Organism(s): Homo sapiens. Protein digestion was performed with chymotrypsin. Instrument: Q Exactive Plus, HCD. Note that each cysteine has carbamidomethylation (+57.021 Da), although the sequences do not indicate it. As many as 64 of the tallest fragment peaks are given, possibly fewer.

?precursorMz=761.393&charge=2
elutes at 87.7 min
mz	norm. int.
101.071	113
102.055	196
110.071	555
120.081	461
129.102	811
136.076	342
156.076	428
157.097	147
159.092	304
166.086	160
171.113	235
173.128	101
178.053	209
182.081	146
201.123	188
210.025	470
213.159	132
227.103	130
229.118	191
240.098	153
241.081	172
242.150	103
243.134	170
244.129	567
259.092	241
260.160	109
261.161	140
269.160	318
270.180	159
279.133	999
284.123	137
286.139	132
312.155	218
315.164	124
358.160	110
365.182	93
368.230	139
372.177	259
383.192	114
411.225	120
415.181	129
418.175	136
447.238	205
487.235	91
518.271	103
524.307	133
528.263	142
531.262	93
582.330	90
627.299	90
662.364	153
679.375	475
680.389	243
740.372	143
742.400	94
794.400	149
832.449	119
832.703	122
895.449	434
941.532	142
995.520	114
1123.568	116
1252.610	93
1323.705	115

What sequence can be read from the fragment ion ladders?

For precursor m/z 761.393 and charge 2+: neutral mass 1520.771 Da.

Beginning at water plus a proton (19.018), read the y ions from the C-terminus:
y1 156.076: +137.058 = H
y2 269.160: +113.084 = L/I
y3 368.230: +99.070 = V
y5 582.330: +214.100 = maybe D + V; order not shown
y6 679.375: +97.045 = P
y7 794.400: +115.025 = D
y8 895.449: +101.049 = T
y10 1123.568: +228.119 = maybe D + L/I, or E + V; order not shown
y11 1252.610: +129.042 = E
Mass difference, last y ion to MH+: 269.17 = maybe L/I + R; order not shown

Start at 1.007 (a proton) and follow the b series from the N-terminus:
b2 171.113: +170.106 = maybe A + V, or G + L/I; order not shown
b3 270.180: +99.067 = V
b5 528.263: +258.083 = a gap consistent with E + E

Across the two ladders, b 528.263 to the complement of y 1123.568: 129.04 = E
Across the two ladders, b 528.263 to the complement of y 895.449: 99.07 = V

So far the sequence reads <170.106>VEEVTDP<214.100>VLH, with masses in place of the unread parts. Each L may be isoleucine.

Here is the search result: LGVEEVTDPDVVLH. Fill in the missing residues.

Gap 170.106 -> LG (170.106)
Gap 214.100 -> DV (214.095)
The whole peptide comes to 1520.772 Da, against 1520.771 measured.

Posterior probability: 99%
What each peak is: 156.076 y1, 269.160 y2, 368.230 y3, 582.330 y5, 679.375 y6, 794.400 y7, 895.449 y8, 1123.568 y10, 1252.610 y11, 171.113 b2, 270.180 b3, 528.263 b5, 286.139 int GVE, 312.155 int PDV, 358.160 int VEE, 411.225 int PDVV, 415.181 int GVEE, 524.307 int PDVVL, 102.055 immonium E, 110.071 immonium H